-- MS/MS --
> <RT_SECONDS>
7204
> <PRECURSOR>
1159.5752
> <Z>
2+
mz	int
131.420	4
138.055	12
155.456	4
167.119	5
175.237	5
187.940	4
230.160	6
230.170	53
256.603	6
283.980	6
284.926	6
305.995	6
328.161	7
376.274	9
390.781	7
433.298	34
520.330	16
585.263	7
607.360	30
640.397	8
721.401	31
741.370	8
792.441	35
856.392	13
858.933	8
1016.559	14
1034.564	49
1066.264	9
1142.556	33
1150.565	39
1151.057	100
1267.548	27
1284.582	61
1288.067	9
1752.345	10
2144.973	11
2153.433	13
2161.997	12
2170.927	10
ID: QAQQERDELADEIANSSGK(+229.16) (secure)
PTMs: a TMT 6/10/11-plex tag on K19 | Elemental formula: C91[13C]4H157N28[15N]O38 | Monoisotopic mass: 2317.1349 Da | Mass error: +0.4 ppm | Matched intensity: 75% | Protein: Myosin-9 (MYH9, P35579) | Species: Homo sapiens | Precursor neutral mass: 2317.136 Da | Stretches of unproven order: Q1-Q3, Q4-E5, E8-D11, E12-I13
Explained peaks: {"376.274": "y1+", "433.298": "y2+", "520.330": "y3+", "607.360": "y4+", "721.401": "y5+", "792.441": "y6+", "1034.564": "y8+", "328.161": "b3+", "585.263": "b5+", "741.370": "b6+", "856.392": "b7+", "1284.582": "b11+", "1016.559": "y8-H2O+", "858.933": "y14-NH3++", "1267.548": "b11-NH3+", "1150.565": "precursor-H2O++", "1151.057": "precursor-NH3++", "230.170": "tag ion"}

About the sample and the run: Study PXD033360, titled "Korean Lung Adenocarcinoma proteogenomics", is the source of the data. The specimen is from Homo sapiens. Digested with trypsin. How were the spectra acquired? On Q Exactive, using HCD.